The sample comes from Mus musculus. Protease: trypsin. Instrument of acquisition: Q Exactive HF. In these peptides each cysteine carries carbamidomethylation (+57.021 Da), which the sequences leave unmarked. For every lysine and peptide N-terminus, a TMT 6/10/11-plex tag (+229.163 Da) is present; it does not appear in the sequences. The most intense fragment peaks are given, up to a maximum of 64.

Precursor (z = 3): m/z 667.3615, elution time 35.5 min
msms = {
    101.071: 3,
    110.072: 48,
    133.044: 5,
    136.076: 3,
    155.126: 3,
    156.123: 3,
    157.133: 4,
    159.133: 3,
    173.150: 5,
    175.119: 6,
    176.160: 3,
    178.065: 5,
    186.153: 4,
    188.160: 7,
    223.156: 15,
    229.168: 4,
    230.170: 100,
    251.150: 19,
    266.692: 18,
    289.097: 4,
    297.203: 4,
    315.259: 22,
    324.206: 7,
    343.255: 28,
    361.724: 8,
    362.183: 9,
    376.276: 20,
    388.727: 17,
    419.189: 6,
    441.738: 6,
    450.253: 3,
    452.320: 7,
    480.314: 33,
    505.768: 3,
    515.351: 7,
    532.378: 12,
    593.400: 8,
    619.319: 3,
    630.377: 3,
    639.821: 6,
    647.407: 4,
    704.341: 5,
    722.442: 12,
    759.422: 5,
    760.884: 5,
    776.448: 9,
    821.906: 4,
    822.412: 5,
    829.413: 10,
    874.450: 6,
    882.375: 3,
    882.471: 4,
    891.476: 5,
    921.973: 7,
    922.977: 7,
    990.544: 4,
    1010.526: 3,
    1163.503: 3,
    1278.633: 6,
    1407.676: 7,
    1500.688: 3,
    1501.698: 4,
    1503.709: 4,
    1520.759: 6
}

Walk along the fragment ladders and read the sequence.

The precursor at m/z 667.3615, charge 3+, has a neutral mass of 1999.063 Da.

y series, C-terminal residue first, counted from water plus a proton (19.018):
y1 376.276: +357.258 = K(+229.16)
y2 532.378: +156.102 = R
y3 647.407: +115.029 = D
y4 776.448: +129.041 = E
y5 891.476: +115.028 = D
y6 990.544: +99.068 = V
y8 1278.633: +288.089 = a gap that fits C(+57.02) + Q (order open)
y9 1407.676: +129.043 = E
y10 1520.759: +113.083 = L/I
Whole peptide (MH+) minus the last y ion: 479.31 = a gap that fits H + L/I, after taking off the terminal +229.16 (order open)

Take a proton (1.007) as the start and read the b series from the N-terminus:
b1 343.255: +342.248 = L/I with the terminal +229.16
b2 480.314: +137.059 = H
b3 593.400: +113.086 = L/I
b4 722.442: +129.042 = E
b5 882.471: +160.029 = C(+57.02)
b6 1010.526: +128.055 = Q

The peptide in the match is IHLECQVDEDRK, at 1999.056 Da by calculation. The ladders do not distinguish L from I.

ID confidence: 99%
Explained peaks: 101.071 -> imm Q; 110.072 -> imm H; 133.044 -> imm C(cam); 223.156 -> HL-CO internal; 230.170 -> cleaved tag; 251.150 -> HL internal; 266.692 -> y2++; 289.097 -> CQ internal; 297.203 -> b3++; 315.259 -> a1; 324.206 -> y3++; 343.255 -> b1; 361.724 -> b4++; 376.276 -> y1; 388.727 -> y4++; 441.738 -> b5++; 452.320 -> a2; 480.314 -> b2; 505.768 -> b6++; 515.351 -> y2-NH3; 532.378 -> y2; 593.400 -> b3; 630.377 -> y3-NH3; 639.821 -> y8++; 647.407 -> y3; 704.341 -> y9++; 722.442 -> b4; 759.422 -> y4-NH3; 760.884 -> y10++; 776.448 -> y4; 829.413 -> y11++; 874.450 -> y5-NH3; 882.471 -> b5; 891.476 -> y5; 990.544 -> y6; 1010.526 -> b6; 1278.633 -> y8; 1407.676 -> y9; 1520.759 -> y10